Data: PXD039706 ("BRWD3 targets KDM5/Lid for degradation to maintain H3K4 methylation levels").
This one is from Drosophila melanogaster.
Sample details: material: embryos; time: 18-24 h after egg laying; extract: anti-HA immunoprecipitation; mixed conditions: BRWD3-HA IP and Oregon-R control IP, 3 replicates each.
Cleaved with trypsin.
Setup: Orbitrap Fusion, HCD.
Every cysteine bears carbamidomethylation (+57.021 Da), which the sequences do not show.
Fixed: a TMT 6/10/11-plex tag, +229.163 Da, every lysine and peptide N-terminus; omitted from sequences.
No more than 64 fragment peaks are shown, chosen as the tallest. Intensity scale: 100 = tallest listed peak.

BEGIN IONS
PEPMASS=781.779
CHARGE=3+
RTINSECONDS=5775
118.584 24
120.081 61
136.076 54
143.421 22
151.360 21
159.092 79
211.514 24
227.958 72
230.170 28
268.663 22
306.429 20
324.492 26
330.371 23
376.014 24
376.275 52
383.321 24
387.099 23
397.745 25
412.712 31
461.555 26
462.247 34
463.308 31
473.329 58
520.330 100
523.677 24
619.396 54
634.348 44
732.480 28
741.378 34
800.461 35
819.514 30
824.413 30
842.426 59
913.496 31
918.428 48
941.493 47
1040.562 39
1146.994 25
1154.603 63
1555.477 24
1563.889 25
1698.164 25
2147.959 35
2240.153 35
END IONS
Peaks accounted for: 376.275 is y1 | 463.308 is y2 | 520.330 is y3 | 619.396 is y4 | 732.480 is y5 | 819.514 is y6 | 741.378 is b4 | 842.426 is b5 | 941.493 is b6 | 1040.562 is b7 | 1154.603 is b8 | 824.413 is b5-H2O | 913.496 is a6 | 136.076 is immonium Y | 230.170 is cleaved tag
Likeliest peptide: YGYQTVVNLLGSSLVGSK
Certainty: 99%
Molecular formula: C101[13C]8H177N23[15N]2O31 | Explained intensity: 41% | Protein's organism: Drosophila melanogaster | Measured neutral mass: 2342.315 Da | Order not fixed by the main ion series: Y1-Q4, L9-S12